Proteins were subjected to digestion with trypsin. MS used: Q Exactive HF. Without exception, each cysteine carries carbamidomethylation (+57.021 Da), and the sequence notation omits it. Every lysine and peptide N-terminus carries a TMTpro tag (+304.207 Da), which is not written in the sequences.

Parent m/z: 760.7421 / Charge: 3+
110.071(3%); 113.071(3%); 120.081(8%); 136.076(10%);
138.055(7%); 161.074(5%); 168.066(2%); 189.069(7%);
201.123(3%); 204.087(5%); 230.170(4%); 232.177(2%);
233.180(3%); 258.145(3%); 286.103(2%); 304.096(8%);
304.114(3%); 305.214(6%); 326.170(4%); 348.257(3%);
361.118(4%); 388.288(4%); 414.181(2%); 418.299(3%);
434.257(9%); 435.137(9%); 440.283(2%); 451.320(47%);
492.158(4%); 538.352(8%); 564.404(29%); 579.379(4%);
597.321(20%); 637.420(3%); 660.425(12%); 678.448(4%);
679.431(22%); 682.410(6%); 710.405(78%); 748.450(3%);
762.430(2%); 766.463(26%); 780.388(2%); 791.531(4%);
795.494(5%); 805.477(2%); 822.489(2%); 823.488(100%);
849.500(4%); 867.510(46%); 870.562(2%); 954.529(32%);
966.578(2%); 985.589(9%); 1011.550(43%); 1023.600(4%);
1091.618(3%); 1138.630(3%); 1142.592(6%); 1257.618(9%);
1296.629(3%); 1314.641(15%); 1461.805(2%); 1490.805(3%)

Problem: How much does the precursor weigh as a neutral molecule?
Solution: Taking the proton mass 1.00728 off the m/z and then multiplying by 3 gives 2279.204 Da.

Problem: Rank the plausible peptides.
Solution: EYLIMGMDGVTSDLK
Chance of being right: 99%

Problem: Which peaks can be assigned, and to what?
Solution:
823.49 → b4
710.41 → b3
451.32 → y1
867.51 → y5
1011.55 → b6
954.53 → b5
564.40 → y2
766.46 → y4
679.43 → y3
597.32 → b2
1314.64 → b9
136.08 → Imm-Y
1257.62 → b8
435.14 → internal-MGMD
434.26 → b1
304.10 → internal-GMD
189.07 → internal-MG
1142.59 → b7
682.41 → a3
305.21 → whole tag
795.49 → a4
161.07 → internal-MG-CO
361.12 → internal-GMDG
1023.60 → y7
849.50 → y5-H2O
304.11 → internal-TSD
1296.63 → b9-H2O
201.12 → internal-VT
748.45 → y4-H2O
1138.63 → y8
258.15 → internal-GVT
286.10 → internal-TSD-H2O
966.58 → y6
805.48 → b4-H2O

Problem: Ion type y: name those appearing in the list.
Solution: y1, y2, y3, y4, y5, y6, y7 and y8.